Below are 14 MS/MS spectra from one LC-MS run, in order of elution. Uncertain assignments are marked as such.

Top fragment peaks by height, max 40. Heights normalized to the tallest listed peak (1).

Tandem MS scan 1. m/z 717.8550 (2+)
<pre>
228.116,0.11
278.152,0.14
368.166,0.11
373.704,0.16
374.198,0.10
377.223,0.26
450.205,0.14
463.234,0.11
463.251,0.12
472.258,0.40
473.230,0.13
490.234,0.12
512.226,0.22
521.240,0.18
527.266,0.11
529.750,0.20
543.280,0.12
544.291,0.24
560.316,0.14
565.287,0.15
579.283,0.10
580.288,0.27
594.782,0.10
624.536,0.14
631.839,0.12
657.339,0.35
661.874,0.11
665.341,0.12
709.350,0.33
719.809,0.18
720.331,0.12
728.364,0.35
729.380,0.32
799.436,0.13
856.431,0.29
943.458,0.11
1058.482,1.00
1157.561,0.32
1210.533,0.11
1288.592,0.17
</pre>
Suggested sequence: SRDIANAQSDVMK
Confidence in the match: 99%
Theoretical neutral mass: 1433.6933 Da
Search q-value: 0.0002
What each peak is: y2 = 278.152, y3 = 377.223, b9-H2O++ = 463.234, b4 = 472.258, y9-H2O++ = 473.230, b10-NH3++ = 521.240, b10++ = 529.750, b5 = 543.280, y5 = 579.283, b6 = 657.339, y12-H2O++ = 665.341, prec-NH3++ = 709.350, b7 = 728.364, b8 = 856.431, b9 = 943.458, b10 = 1058.482, b11 = 1157.561, b12 = 1288.592

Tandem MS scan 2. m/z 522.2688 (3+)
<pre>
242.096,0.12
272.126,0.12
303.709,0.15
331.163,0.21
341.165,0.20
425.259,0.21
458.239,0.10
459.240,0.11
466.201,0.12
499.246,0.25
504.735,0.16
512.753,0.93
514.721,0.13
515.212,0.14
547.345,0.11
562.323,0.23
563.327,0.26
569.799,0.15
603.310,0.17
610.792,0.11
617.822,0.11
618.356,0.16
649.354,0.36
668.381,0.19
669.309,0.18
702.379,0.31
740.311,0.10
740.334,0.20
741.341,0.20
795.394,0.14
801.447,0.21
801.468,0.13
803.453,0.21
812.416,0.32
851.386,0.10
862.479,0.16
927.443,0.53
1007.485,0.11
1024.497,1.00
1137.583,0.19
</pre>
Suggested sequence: SIEPLPDYSHIHR picked at isotope +1
Confidence in the match: 99%
Theoretical neutral mass: 1562.7841 Da
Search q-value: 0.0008
What each peak is: y3 = 425.259, y8++ = 512.753, y4 = 562.323, y4 isotope = 563.327, y10++ = 617.822, y5 = 649.354, y6-NH3 = 795.394, y6 = 812.416, y7 = 927.443, y8 = 1024.497, y9 = 1137.583

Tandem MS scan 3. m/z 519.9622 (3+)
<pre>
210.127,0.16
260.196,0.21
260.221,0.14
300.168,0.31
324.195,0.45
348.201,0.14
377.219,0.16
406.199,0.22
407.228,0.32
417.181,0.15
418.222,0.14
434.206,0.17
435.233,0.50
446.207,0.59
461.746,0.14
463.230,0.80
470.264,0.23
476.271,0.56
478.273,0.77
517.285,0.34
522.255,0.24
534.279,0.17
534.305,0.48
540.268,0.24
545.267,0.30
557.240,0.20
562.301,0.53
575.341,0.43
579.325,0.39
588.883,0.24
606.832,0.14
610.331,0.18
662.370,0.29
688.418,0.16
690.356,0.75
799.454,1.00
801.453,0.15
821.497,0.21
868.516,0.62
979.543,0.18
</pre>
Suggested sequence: KGNYVQPT(-h2o)IVTDLK
Confidence in the match: 90%
Theoretical neutral mass: 1556.8562 Da
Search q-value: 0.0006
What each peak is: y2 = 260.196, b3 = 300.168, GNYV internal = 434.206, a4 = 435.233, b4-NH3 = 446.207, b4 = 463.230, y4 = 476.271, a5 = 534.305, b5-NH3 = 545.267, b5 = 562.301, y5 = 575.341, y6 = 688.418, b6 = 690.356, y8 = 868.516, y9-NH3 = 979.543

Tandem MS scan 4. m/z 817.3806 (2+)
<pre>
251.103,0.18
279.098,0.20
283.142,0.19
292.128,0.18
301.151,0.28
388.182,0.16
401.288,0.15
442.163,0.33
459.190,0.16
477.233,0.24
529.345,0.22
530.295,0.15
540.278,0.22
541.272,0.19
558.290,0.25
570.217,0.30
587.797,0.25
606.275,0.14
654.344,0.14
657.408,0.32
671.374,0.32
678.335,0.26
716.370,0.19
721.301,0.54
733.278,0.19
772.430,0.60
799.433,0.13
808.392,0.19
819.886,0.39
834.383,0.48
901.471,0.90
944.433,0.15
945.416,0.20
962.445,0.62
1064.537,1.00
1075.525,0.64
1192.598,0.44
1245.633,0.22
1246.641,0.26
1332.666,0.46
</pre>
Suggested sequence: DYYQYEDQQVLR(me)
Confidence in the match: 85%
Theoretical neutral mass: 1632.7420 Da
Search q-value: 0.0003
What each peak is: a2 = 251.103, b2 = 279.098, YQ internal = 292.128, y3 = 401.288, b3 = 442.163, y4 = 529.345, b4 = 570.217, y9-H2O++ = 587.797, y5 = 657.408, y10++ = 678.335, b5 = 733.278, y6 = 772.430, y7 = 901.471, y8 = 1064.537, y9 = 1192.598

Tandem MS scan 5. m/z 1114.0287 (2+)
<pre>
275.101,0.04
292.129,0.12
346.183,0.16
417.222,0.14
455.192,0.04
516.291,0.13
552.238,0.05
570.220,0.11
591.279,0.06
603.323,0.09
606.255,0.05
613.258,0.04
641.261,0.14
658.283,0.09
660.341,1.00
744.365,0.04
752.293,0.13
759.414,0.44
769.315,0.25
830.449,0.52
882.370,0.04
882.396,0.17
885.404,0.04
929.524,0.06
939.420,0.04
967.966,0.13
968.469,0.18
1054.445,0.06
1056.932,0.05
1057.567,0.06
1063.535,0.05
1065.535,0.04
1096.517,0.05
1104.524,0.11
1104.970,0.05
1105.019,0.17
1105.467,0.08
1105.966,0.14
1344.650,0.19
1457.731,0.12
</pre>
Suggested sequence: YQYDPTLGDDQVAVGSVAGGGR picked at isotope +2
Confidence in the match: 99%
Theoretical neutral mass: 2224.0396 Da
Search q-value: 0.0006
What each peak is: b2-NH3 = 275.101, b2 = 292.129, y4 = 346.183, y5 = 417.222, b3 = 455.192, y6 = 516.291, b4 = 570.220, y7 = 603.323, y8 = 660.341, y9 = 759.414, y10 = 830.449, y11 = 929.524, y12 = 1057.567, prec-NH3++ = 1104.524, prec-NH3++ isotope = 1105.019, y15 = 1344.650, y16 = 1457.731

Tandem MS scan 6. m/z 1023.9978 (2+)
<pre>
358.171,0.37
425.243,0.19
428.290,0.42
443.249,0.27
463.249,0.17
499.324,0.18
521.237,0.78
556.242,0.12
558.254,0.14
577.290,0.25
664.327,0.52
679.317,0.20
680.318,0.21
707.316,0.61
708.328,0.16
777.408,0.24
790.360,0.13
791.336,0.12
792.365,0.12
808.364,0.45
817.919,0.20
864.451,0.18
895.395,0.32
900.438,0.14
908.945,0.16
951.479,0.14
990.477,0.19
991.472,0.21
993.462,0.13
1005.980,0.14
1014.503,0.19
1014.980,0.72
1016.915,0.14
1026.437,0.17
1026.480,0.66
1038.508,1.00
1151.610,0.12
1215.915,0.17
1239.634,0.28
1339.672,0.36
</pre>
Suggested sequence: TQQYWTSISSSISNTTNK picked at isotope +1
Confidence in the match: 99%
Theoretical neutral mass: 2044.9702 Da
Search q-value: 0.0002
What each peak is: b3 = 358.171, y4 = 463.249, b4 = 521.237, y5 = 577.290, y6 = 664.327, a5 = 679.317, a5 isotope = 680.318, b5 = 707.316, y7 = 777.408, b6-H2O = 790.360, b6-NH3 = 791.336, b6 = 808.364, y8 = 864.451, b7 = 895.395, y16-NH3++ = 900.438, y16++ = 908.945, y9 = 951.479, b8-H2O = 990.477, b8-H2O isotope = 991.472, prec-H2O++ = 1014.503, prec-NH3++ = 1014.980, y10 = 1038.508, y11 = 1151.610, y13 = 1339.672

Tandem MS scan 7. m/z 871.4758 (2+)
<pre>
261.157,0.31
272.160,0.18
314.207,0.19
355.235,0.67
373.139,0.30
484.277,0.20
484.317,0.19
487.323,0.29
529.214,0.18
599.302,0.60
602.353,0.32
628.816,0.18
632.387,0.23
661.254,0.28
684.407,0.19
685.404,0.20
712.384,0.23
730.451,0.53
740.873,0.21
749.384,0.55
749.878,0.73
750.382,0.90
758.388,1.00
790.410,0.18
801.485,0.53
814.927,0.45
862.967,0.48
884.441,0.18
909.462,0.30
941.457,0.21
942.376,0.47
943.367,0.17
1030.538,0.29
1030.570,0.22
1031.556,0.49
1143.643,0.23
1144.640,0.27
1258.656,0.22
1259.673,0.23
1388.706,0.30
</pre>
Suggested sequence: LLE(cam)ANIDDAKDLLNK
Confidence in the match: 70%
What each peak is: y2 = 261.157, b4 = 484.277, y4 = 487.323, y5 = 602.353, y6 = 730.451, y13-H2O++ = 749.384, y13-NH3++ = 749.878, y13-NH3++ isotope = 750.382, y13++ = 758.388, y7 = 801.485, y14++ = 814.927, prec-NH3++ = 862.967, b8 = 941.457, y9 = 1031.556, y10 = 1144.640, y11 = 1258.656

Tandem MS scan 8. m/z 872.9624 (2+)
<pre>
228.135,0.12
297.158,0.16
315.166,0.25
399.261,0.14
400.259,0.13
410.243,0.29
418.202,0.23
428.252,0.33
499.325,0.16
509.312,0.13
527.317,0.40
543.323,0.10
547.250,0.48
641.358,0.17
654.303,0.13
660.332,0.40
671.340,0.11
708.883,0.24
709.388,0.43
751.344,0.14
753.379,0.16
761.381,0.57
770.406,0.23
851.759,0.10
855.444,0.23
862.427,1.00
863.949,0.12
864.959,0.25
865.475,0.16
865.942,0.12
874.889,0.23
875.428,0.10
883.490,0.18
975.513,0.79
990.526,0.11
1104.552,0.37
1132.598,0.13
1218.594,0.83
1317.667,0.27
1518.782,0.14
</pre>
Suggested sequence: VQSLVDEIVTLENER picked at isotope +1
Confidence in the match: 99%
Theoretical neutral mass: 1742.9050 Da
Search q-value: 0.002
What each peak is: b2 = 228.135, b3-H2O = 297.158, b3 = 315.166, a4 = 400.259, b4-H2O = 410.243, y3 = 418.202, b4 = 428.252, a5 = 499.325, b5-H2O = 509.312, b5 = 527.317, y4 = 547.250, y5 = 660.332, b7-H2O = 753.379, y6 = 761.381, prec-NH3++ = 863.949

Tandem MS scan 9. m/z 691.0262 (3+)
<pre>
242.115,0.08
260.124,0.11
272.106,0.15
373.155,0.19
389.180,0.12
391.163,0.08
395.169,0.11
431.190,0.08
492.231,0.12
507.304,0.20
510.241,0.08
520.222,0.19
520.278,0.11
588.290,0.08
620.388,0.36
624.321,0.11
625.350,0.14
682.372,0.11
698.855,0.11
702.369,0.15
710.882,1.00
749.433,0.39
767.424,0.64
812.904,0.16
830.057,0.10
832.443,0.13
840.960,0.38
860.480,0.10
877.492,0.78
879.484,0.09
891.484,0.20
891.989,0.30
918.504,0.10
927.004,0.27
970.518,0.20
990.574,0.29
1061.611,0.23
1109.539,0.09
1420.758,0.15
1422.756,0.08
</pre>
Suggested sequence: no peptide assigned

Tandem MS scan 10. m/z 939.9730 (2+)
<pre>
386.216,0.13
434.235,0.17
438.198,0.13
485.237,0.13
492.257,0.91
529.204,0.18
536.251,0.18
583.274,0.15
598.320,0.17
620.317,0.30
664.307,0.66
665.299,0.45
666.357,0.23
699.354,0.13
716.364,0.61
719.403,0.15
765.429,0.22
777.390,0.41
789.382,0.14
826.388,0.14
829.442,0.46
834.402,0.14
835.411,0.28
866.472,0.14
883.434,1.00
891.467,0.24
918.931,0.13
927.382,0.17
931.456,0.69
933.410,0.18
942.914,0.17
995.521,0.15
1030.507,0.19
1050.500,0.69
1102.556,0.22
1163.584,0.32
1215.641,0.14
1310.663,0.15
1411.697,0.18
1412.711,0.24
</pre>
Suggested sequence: no peptide assigned

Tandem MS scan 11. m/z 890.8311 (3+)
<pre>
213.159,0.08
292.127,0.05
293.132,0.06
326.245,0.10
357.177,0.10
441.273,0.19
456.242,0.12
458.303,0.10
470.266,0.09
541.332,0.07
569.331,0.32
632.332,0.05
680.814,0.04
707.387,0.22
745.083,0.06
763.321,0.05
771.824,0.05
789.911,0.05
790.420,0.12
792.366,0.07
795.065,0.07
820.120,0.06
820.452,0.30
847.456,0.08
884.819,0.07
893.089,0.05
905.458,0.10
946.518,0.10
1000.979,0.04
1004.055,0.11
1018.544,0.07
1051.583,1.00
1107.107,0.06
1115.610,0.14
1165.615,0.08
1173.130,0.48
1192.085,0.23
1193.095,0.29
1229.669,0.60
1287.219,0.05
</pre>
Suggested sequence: VILDQPILSLSVNKND(me)SISAFNLR
Confidence in the match: 30%
Competing matches: VILDQPILSLSVNK(me)NDSISAFNLR (5%)
What each peak is, assuming the first: b2 = 213.159, b3 = 326.245, LDQ internal = 357.177, b4 = 441.273, a5 = 541.332, b5 = 569.331, y6 = 707.387, y14++ = 789.911, y22+++ = 820.120, prec-H2O+++ = 884.819, y17++ = 946.518, y9-H2O = 1018.544, y19++ = 1051.583, y20-NH3++ = 1107.107, y20++ = 1115.610, y21++ = 1173.130, y22++ = 1229.669

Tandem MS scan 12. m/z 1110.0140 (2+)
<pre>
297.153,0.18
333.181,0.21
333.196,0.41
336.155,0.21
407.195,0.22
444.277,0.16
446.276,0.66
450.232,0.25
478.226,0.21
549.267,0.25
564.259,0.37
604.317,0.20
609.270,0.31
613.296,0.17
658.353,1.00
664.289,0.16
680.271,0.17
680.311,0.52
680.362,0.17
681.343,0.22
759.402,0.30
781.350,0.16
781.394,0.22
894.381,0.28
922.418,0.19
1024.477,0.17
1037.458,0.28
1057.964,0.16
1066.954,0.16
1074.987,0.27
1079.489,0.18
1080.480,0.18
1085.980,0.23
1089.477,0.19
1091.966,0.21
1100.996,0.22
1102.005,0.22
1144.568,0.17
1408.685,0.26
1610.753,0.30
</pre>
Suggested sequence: ATYAAMAMTYSYLTPDLWK and a sodium ion in place of a proton (+21.982 Da), position not fixed by the fragments
Confidence in the match: 90%
What each peak is: y2 = 333.196, b3 = 336.155, b4 = 407.195, y3 = 446.276, b5 = 478.226, b6 = 609.270, b7 = 680.311, y6 = 781.394, b9-H2O = 894.381, prec-H2O++ = 1100.996, y9 = 1144.568, y11 = 1408.685, y13 = 1610.753

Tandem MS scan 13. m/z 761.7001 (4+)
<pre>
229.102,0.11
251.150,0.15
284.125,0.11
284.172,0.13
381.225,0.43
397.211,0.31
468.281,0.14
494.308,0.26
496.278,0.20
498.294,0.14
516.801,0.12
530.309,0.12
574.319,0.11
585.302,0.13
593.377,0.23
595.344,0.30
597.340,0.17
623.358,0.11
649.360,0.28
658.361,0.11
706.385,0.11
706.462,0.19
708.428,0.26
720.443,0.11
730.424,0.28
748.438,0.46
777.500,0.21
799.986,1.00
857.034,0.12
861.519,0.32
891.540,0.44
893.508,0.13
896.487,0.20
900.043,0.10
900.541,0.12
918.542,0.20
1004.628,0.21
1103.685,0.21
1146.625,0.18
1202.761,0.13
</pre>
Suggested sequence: LHPSITVIGNNVSIPGE(me)VVVLNAIVLPHK
Confidence in the match: 85%
Theoretical neutral mass: 3042.7594 Da
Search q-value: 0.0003
What each peak is: b2 = 251.150, y2 = 284.172, y3 = 381.225, PGE(me)V internal = 397.211, y4 = 494.308, PGE(me)VV internal = 496.278, PSITV internal = 498.294, b10++ = 516.801, b5-H2O = 530.309, y5 = 593.377, PGE(me)VVV internal = 595.344, b13-NH3++ = 658.361, y6 = 706.462, a7 = 720.443, b7-H2O = 730.424, b7 = 748.438, y7 = 777.500, y15++ = 799.986, b8 = 861.519, y8 = 891.540, y17++ = 900.043, y17++ isotope = 900.541, b9 = 918.542, y9 = 1004.628, y10 = 1103.685, b11 = 1146.625, y11 = 1202.761

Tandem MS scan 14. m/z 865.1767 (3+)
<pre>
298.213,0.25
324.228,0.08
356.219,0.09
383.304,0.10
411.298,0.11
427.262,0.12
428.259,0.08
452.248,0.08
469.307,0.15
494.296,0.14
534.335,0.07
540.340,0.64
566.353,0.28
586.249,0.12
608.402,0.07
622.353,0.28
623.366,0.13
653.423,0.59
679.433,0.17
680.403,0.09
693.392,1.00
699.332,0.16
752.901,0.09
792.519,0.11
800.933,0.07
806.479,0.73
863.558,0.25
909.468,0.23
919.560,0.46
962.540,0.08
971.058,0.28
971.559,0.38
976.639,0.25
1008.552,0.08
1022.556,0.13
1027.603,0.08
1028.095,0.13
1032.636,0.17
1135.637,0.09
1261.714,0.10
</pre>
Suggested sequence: AILVE(me)LPLLINENDLLLAQYALK
Confidence in the match: 75%
What each peak is: b3 = 298.213, LPL internal = 324.228, LVE(me) internal = 356.219, LLLA internal = 411.298, y4 = 494.296, b5 = 540.340, y5 = 622.353, b6 = 653.423, y6 = 693.392, y13++ = 752.901, y14-NH3++ = 800.933, y7 = 806.479, b8 = 863.558, y8 = 919.560, y17-NH3++ = 962.540, y17++ = 971.058, y17++ isotope = 971.559, b9 = 976.639, y18++ = 1027.603, y18++ isotope = 1028.095, y9 = 1032.636, y11 = 1261.714

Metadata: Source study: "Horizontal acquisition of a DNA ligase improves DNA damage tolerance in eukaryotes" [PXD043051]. The origin of the sample is Adineta vaga. Recorded for this sample: material: whole animal soluble protein extract. Proteins were digested with trypsin. Instrument for these spectra: timsTOF Pro.